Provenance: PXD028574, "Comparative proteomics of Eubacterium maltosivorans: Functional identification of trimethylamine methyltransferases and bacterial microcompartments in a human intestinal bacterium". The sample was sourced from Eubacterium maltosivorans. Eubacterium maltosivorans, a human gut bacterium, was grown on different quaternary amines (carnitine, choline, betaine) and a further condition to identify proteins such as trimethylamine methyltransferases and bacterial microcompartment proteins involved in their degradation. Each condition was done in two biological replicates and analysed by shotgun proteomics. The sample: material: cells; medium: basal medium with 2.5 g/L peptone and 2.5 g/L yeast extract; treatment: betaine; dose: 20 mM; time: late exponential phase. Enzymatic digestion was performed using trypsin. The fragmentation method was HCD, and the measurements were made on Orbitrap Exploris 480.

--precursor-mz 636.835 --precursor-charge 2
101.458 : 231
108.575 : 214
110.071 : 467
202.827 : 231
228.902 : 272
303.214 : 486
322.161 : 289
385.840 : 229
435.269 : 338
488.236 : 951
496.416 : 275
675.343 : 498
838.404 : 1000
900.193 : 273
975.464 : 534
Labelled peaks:
m/z 303.214: y2 +KR
m/z 675.343: y6
m/z 838.404: y7 +Y
m/z 975.464: y8 +H
m/z 488.236: y8(2+)
m/z 435.269: b4
m/z 110.071: immonium H
Hits:
#1 ALIHYADGEKR - probable, 85%
#2 something else - unlikely, 15%
PTMs: none
Backbone bonds with an ion: 4 of 10
Protein match: Large ribosomal subunit protein uL2 (rplB, A0A4V1GM18)
Location: 92-102
Organism: Eubacterium maltosivorans
Neutral mass: 1271.655 Da
Termini: one end was not made by the enzyme
Residues whose order the peaks leave open: A1-I3, A6-E9, K10-R11